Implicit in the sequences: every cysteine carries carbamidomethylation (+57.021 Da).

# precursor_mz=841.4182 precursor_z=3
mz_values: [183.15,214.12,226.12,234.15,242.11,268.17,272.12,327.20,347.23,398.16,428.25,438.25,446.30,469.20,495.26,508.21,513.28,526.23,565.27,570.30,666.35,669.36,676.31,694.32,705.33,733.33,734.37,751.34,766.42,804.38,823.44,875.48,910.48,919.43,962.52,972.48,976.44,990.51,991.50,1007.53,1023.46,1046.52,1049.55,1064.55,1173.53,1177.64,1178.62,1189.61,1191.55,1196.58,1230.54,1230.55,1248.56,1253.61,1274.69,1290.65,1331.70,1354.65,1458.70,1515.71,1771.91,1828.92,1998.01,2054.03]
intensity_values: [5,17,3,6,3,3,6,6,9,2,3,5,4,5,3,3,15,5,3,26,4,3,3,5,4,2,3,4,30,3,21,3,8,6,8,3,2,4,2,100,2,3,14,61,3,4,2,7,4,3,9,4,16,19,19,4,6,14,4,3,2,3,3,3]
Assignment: GDAGPAGPAGPAGNTGPLGPSGPVGPP(ox)GAR
Estimated confidence: favoured, 65%
Measured neutral mass: 2521.233 Da
Assigned peaks:
  1007.53 y11
  1064.55 y12
  766.42 y8
  570.30 y6
  823.44 y9
  1274.69 y14
  1248.56 b16
  513.28 y5
  910.48 y10
  919.43 b12
  1331.70 y15
  469.20 b6
  694.32 b9
  526.23 b7
  1191.55 b15
  751.34 b10
  1230.55 b16-H2O
  666.35 y15^2
  1458.70 b18
  1177.64 y13
  1515.71 b19
  268.17 internal GPL
  495.26 y11-H2O^2
  1828.92 y21
  676.31 b9-H2O
  226.12 internal AGP
  1173.53 b15-H2O
  508.21 b7-H2O
  242.11 internal GPS
  669.36 y7
  2054.03 y24
  733.33 b10-H2O
  1771.91 y20
  398.16 b5
  976.44 b13

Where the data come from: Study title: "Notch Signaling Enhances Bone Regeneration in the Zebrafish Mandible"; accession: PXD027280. organism=Danio rerio. Recorded for this sample: material: regenerating mandible tissue. Protein digestion was performed with trypsin. Tandem mass spectra were obtained on Q Exactive HF. The software merged each recognised isotope cluster into one peak at charge 1.